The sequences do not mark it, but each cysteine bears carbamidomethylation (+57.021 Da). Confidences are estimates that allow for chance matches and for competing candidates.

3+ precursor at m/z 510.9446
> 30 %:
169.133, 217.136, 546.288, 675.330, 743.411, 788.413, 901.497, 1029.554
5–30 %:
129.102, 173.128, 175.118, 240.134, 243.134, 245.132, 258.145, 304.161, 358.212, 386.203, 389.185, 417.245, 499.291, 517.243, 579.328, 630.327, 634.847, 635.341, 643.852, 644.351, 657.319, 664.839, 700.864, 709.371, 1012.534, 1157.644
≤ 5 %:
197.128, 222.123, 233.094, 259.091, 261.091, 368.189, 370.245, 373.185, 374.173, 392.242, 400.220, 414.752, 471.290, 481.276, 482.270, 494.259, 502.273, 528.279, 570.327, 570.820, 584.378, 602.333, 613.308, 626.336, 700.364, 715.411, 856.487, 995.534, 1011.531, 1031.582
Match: IMEKQLLEELER
Match probability: 0.99
Formula: C66H115N17O22S | Calculated mass: 1529.8123 Da | Precursor mass error: -0.2 ppm | Backbone bonds with an ion: 11 of 11 | Species: Homo sapiens | Neutral mass: 1529.812 Da
Fragment assignments:
175.118	y_1
304.161	y_2
417.245	y_3
546.288	y_4
675.330	y_5
788.413	y_6
901.497	y_7
1029.554	y_8
1157.644	y_9
579.328	y_9(2+)
643.852	y_10(2+)
709.371	y_11(2+)
245.132	b_2
374.173	b_3
502.273	b_4
630.327	b_5
743.411	b_6
856.487	b_7
400.220	y_3-NH3
528.279	y_4-H2O
657.319	y_5-H2O
1012.534	y_8-NH3
570.327	y_9-H2O(2+)
570.820	y_9-NH3(2+)
634.847	y_10-H2O(2+)
635.341	y_10-NH3(2+)
700.364	y_11-H2O(2+)
217.136	a_2
602.333	a_5
715.411	a_6
233.094	internal ME-CO
240.134	internal EK-H2O
243.134	internal LE
258.145	internal EK
259.091	internal EE
261.091	internal ME
370.245	internal KQL
386.203	internal EKQ
389.185	internal MEK
517.243	internal MEKQ
644.351	y_10(2+) iso1
700.864	y_11-H2O(2+) iso1

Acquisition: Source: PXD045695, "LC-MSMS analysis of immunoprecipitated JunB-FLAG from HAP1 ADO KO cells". organism=Homo sapiens. Recorded for this sample: strain: HAP1; material: cells; genotype: ADO knockout, transfected with JUNB-FLAG plasmid; health: chronic myelogenous leukemia derived cell line; treatment: non-targeting control siRNA; dose: 25 nM siRNA; medium: IMDM; extract: JUNB-FLAG immunoprecipitation (Flag-Trap), Arg-C digest. Acquired on Orbitrap Eclipse with HCD.